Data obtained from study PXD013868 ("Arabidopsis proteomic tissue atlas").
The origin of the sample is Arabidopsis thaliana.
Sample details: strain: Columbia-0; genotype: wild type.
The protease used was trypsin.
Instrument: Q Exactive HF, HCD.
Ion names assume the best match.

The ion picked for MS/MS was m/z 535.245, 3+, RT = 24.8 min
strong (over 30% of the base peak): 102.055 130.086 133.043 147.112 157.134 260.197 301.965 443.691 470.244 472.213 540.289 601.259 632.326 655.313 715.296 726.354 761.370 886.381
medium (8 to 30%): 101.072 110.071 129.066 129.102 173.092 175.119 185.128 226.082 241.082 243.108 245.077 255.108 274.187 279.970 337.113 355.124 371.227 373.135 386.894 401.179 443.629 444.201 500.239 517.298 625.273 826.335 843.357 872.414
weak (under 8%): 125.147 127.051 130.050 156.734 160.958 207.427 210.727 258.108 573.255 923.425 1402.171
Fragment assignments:
101.07,imm(Q)
102.06,imm(E)
129.10,y1-H2O
130.09,y1-NH3
147.11,y1
255.11,b2-NH3
260.20,y2
355.12,internal QED-H2O
371.23,y3-NH3
373.14,internal QED
401.18,b3
472.21,b4
517.30,y4
601.26,b5
632.33,y5
715.30,b6
761.37,y6
826.34,b7-NH3
843.36,b7
Potential peptides:
  DREAENQEDEQIK (99%)
Calculated mass: 1602.7122 Da | Share of listed intensity explained: 46% | Bonds covered: 9 of 12 | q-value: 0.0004 | Precursor neutral mass: 1602.713 Da
Further peaks fit a co-eluting peptide: ALC(+57.02)ADHEVR, charge 2, m/z 535.76; its peaks: y1 175.12, b2 185.13, y2 274.19, y4 540.29, y5 655.31, y6 726.35, y7 886.38